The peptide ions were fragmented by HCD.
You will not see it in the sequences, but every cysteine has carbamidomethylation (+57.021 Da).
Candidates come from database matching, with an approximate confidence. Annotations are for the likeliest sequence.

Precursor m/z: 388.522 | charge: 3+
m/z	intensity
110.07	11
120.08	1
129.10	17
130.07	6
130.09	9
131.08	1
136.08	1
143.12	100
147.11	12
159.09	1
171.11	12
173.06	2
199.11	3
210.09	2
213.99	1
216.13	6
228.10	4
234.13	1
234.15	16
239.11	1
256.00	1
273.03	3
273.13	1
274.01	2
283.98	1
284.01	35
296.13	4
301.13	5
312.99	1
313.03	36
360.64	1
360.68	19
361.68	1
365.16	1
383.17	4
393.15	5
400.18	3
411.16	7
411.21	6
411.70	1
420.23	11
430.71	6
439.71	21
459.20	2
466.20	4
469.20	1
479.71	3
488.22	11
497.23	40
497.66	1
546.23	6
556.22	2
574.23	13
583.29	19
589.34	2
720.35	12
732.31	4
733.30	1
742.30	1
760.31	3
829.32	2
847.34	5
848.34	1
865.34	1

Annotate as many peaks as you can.
- 147.11: y1 +K
- 234.15: y2 +S
- 420.23: y3 +W
- 583.29: y4 +Y
- 720.35: y5 +H
- 360.68: y5^2
- 439.71: y7^2 +GT
- 497.23: y8^2 +D
- 171.11: b2 +GI
- 129.10: y1-H2O
- 130.09: y1-NH3
- 216.13: y2-H2O
- 430.71: y7-H2O^2
- 488.22: y8-H2O^2
- 143.12: a2
- 173.06: internal DG
- 239.11: internal TH
- 273.13: internal HY-CO
- 296.13: internal GTH
- 301.13: internal HY
- 459.20: internal GTHY
- 110.07: H immonium
- 136.08: Y immonium
- 159.09: W immonium

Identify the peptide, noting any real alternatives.
GIDGTHYWSK [0.99]

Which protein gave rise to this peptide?
Dihydropyrimidinase-related protein 3 (DPYSL3, Q14195), residues 284 to 293.